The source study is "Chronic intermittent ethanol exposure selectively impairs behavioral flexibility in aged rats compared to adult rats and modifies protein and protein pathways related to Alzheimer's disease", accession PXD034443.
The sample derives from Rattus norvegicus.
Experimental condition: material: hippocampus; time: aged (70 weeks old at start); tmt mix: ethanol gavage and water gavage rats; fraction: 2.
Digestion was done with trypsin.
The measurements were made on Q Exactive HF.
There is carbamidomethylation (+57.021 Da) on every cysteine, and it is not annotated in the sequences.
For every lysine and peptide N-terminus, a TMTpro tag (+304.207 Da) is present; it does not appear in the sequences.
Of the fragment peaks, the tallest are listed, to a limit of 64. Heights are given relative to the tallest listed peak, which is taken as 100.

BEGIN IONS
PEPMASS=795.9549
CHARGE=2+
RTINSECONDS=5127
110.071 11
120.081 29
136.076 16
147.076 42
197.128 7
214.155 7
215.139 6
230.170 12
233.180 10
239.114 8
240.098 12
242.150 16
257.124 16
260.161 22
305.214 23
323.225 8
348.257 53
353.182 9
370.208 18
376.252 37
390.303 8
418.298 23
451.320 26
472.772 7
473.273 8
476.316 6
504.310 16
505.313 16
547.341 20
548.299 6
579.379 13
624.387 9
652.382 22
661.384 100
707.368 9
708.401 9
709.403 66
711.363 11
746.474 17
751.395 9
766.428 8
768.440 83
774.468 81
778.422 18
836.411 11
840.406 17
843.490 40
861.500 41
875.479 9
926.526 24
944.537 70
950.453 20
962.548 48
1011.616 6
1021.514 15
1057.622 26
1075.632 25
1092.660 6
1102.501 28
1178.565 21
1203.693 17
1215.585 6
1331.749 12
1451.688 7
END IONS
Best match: IENISTLQQLQ - 0.99
Modified residues: only the fixed ones
Molecular formula: C63[13C]7H120N16[15N]2O23
Intensity explained: 48%
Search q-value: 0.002
Precursor neutral mass: 1589.895 Da
Termini: one end was not made by the enzyme
Residues the ladder does not order: none
Fragment annotation:
y_1+: 147.076
int(TL-H2O): 197.128
int(TL): 215.139
y_2-H2O+: 242.150
int(QQ): 257.124
y_2+: 260.161
whole tag: 305.214
y_3-H2O+: 370.208
a_1+: 390.303
b_1+: 418.298
b_2+: 547.341
b_3+: 661.384
a_4+: 746.474
b_4+: 774.468
b_5-H2O+: 843.490
b_5+: 861.500
b_6-H2O+: 944.537
b_6+: 962.548
b_7-H2O+: 1057.622
b_7+: 1075.632
b_8+: 1203.693
b_9+: 1331.749